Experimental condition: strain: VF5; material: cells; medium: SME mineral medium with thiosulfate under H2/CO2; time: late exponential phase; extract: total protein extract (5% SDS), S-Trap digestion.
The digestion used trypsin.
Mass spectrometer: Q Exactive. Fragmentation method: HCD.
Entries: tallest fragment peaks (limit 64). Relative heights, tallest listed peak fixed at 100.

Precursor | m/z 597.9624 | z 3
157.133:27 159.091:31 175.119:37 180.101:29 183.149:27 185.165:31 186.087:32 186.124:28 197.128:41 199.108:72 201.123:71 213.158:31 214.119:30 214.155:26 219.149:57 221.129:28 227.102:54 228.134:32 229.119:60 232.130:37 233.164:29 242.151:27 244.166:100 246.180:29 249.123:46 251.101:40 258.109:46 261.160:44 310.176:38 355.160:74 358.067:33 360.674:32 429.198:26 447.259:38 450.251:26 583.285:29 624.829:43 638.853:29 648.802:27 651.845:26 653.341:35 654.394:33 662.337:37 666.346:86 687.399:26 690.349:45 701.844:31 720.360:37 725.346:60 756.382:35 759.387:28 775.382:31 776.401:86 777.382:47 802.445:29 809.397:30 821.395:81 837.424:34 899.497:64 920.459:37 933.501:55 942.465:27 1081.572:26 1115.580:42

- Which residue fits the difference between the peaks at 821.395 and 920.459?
  Observed difference: 99.064. Matching residue: valine (V). Residue mass: 99.068.

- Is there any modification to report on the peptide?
  No, none.

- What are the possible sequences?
  1. PEQIQEFVTHSWYK [0.99]

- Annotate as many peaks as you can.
  310.18: y2, 583.29: y4, 360.67: y5++, 821.40: y6, 920.46: y7, 227.10: b2, 355.16: b3, 725.35: b6, 199.11: a2, 159.09: imm(W)

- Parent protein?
  Hydrogenase large subunit (mbhL1, O66895), residues 363 to 376.

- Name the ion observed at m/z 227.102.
  The identity of the m/z 227.102 peak is b2: the first 2 residues (PE), charge 1+.